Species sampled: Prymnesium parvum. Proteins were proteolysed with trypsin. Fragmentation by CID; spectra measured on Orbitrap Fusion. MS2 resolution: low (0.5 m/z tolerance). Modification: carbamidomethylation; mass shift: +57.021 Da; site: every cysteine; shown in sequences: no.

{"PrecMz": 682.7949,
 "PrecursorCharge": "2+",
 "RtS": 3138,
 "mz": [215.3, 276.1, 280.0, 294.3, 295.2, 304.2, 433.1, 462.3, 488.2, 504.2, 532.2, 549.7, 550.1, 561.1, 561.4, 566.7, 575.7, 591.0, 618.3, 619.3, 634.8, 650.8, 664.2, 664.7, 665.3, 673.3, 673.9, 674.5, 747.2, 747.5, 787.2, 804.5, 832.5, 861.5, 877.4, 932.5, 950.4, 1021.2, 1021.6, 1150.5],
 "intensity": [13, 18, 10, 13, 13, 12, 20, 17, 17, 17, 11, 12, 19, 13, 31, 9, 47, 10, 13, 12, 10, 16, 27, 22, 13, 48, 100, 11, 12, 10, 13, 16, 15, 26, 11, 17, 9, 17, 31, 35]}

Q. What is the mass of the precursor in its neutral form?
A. That works out to 1363.575 Da: (m/z − 1.00728) × 2.

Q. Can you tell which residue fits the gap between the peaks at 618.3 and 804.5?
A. Between the peaks lies a gap of 186.2, matching tryptophan (W), for which the residue mass is 186.1.

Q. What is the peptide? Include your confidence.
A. TLECNWQEER (near certain, 99%)

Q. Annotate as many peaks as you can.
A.
mz,ion
304.2,y(2)
433.1,y(3)
561.4,y(4)
747.2,y(5)
861.5,y(6)
1021.6,y(7)
1150.5,y(8)
575.7,y(8)++
215.3,b(2)
504.2,b(4)
618.3,b(5)
804.5,b(6)
932.5,b(7)
787.2,b(6)-NH3
673.9,parent-H2O++

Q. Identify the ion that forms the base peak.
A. The ion parent-H2O++ gives the peak at m/z 673.9; it corresponds to the whole peptide after loss of water.